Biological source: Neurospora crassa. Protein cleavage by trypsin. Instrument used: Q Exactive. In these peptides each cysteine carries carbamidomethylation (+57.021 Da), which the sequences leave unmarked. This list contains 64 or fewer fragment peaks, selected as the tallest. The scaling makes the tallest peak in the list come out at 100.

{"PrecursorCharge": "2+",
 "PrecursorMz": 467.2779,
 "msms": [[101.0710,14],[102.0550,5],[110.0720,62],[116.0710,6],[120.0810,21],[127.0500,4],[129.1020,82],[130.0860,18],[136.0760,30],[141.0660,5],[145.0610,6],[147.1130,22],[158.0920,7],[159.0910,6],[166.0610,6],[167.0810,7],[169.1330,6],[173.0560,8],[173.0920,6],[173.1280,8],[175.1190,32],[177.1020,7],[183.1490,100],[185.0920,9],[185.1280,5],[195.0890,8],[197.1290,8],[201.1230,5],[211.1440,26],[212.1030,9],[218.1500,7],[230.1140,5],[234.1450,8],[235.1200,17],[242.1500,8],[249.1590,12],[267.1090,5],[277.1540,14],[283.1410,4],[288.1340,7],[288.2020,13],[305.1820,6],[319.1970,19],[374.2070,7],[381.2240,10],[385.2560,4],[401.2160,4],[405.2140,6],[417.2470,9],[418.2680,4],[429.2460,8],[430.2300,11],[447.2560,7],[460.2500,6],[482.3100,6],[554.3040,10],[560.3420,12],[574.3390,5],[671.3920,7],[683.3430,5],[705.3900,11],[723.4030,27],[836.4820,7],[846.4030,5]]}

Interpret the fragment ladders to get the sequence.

Since the precursor at m/z 467.2779 has charge 2+, its neutral mass is 932.541 Da.

With water plus a proton (19.018) as the starting point, the y ladder from the C-terminus reads:
y1 147.1130: +128.0952 = K
y2 218.1500: +71.0370 = A
y3 319.1970: +101.0470 = T
y4 447.2560: +128.0590 = Q
y5 560.3420: +113.0860 = L/I
y6 723.4030: +163.0610 = Y
y7 836.4820: +113.0790 = L/I
From the last y ion up to MH+: 97.07 = P

b-ion series, N-terminus onward, starting at 1.007 (a proton):
b2 211.1440: +210.1367 = a gap that could be L/I + P
b3 374.2070: +163.0630 = Y

Peptide: PIYLQTAK | calculated mass: 932.533 Da. Caveat: nothing in these steps tells L from I.

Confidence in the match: near certain, 99%
Assignments:
ion	m/z
y1	147.1130
y2	218.1500
y3	319.1970
y4	447.2560
y5	560.3420
y6	723.4030
y7	836.4820
b2	211.1440
b3	374.2070
y1-18	129.1020
y1-17	130.0860
y2-17	201.1230
y4-18	429.2460
y4-17	430.2300
y6-18	705.3900
a2	183.1490
int(YLQ)	405.2140
Q immonium	101.0710
Y immonium	136.0760